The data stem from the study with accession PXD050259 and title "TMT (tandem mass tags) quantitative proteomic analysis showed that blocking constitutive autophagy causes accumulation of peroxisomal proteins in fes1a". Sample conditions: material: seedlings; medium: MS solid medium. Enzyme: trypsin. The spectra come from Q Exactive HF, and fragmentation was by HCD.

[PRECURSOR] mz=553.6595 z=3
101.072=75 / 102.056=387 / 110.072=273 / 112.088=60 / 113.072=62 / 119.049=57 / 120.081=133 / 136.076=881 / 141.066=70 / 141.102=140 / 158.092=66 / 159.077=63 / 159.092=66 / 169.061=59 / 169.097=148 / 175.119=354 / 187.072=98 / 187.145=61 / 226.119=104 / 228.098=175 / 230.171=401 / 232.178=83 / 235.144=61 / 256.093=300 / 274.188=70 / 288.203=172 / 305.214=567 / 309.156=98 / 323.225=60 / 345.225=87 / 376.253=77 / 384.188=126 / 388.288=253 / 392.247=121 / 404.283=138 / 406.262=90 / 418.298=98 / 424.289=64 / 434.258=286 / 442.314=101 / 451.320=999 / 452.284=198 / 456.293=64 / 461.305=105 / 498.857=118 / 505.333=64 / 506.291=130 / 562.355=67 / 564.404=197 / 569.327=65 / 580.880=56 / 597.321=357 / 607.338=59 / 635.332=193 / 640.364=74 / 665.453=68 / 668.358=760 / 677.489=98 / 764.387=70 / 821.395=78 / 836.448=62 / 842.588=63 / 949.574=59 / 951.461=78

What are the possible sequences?
[+304.2071]-EYAPAGTLTK[+304.2071], probability 0.90

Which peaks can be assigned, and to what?
  451.320 y1
  665.453 y3
  434.258 b1
  597.321 b2
  668.358 b3
  836.448 b5
  406.262 a1
  569.327 a2
  640.364 a3
  226.119 internal PAG
  102.056 Imm-E
  136.076 Imm-Y
  305.214 cleaved tag

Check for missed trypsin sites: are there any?
Zero missed sites.

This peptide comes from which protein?
Lipoyl synthase, mitochondrial (LIP1, Q9ZWT1), residues 264 to 273 (shared; other genes: 1).

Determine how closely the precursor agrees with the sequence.
The theoretical value, m/z 553.6585, yields a relative error of +1.8 ppm.